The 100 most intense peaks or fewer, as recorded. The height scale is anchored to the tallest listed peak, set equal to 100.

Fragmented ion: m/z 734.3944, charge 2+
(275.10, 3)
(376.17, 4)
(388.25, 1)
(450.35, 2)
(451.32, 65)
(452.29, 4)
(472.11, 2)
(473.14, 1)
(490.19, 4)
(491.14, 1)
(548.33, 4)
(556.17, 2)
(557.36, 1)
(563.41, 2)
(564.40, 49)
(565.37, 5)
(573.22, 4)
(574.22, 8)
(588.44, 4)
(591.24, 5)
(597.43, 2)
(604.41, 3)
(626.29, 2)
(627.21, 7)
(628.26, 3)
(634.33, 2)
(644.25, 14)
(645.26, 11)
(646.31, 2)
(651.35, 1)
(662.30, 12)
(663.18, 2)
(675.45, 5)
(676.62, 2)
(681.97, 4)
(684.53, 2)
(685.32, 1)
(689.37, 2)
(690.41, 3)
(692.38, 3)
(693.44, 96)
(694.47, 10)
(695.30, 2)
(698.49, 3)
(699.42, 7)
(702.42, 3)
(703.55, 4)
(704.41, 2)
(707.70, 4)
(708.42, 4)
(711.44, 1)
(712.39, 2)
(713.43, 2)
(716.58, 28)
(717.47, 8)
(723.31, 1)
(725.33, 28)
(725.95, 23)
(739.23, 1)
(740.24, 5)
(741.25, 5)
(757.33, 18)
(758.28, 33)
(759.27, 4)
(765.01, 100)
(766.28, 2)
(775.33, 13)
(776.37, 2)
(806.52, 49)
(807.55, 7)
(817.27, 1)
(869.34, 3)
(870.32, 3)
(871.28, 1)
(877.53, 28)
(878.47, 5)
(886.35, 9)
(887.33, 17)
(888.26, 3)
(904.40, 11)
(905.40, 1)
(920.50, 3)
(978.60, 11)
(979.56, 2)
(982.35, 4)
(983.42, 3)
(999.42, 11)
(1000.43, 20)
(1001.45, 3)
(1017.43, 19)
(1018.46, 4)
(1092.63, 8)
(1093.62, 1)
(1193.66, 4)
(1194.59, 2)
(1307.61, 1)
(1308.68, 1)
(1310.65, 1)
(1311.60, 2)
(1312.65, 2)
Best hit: C[Carbamidomethyl]NTNTAIELK[TMTpro]
Certainty: very strong, 99%
Not ruled out: n/a
Chemical formula: C55[13C]7H107N15[15N]2O21S; Theoretical neutral mass: 1466.7724 Da; Precursor mass error: +1.3 ppm; Explained intensity: 67%; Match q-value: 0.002; Protein match: Histone acetyltransferase type B catalytic subunit (HAT1, O14929); Protein positions: 27-36; Protein's organism: Homo sapiens; Measured neutral mass: 1466.774 Da
Ion assignments: {"275.10": "b2", "376.17": "b3", "451.32": "y1", "452.29": "y1 M+1", "490.19": "b4", "491.14": "b4 M+1", "564.40": "y2", "565.37": "y2 M+1", "573.22": "b5-H2O", "574.22": "b5-NH3", "591.24": "b5", "644.25": "b6-H2O", "662.30": "b6", "663.18": "b6 M+1", "675.45": "y3-H2O", "676.62": "y3-H2O M+1", "693.44": "y3", "694.47": "y3 M+1", "725.33": "p-H2O^2+", "757.33": "b7-H2O", "758.28": "b7-NH3", "759.27": "b7-NH3 M+1", "775.33": "b7", "776.37": "b7 M+1", "806.52": "y4", "807.55": "y4 M+1", "877.53": "y5", "878.47": "y5 M+1", "886.35": "b8-H2O", "887.33": "b8-NH3", "888.26": "b8-NH3 M+1", "904.40": "b8", "905.40": "b8 M+1", "978.60": "y6", "979.56": "y6 M+1", "999.42": "b9-H2O", "1000.43": "b9-NH3", "1001.45": "b9-NH3 M+1", "1017.43": "b9", "1018.46": "b9 M+1", "1092.63": "y7", "1093.62": "y7 M+1", "1193.66": "y8", "1194.59": "y8 M+1"}

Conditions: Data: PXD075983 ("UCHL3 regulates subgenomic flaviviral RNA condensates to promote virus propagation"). Source species: Homo sapiens. Sample conditions: strain: HEK293; material: streptavidin pulldown of cell lysate; extract: biotinylated proteins (BASU proximity labelling, streptavidin enrichment); mixed conditions: ZIKV sfRNA-BoxB or control RNA motif, Zika virus or mock infection. Proteins were digested with trypsin. The instrument was Q Exactive HF, and the fragmentation method was CID. Expect fragment mass errors of up to 0.5 m/z.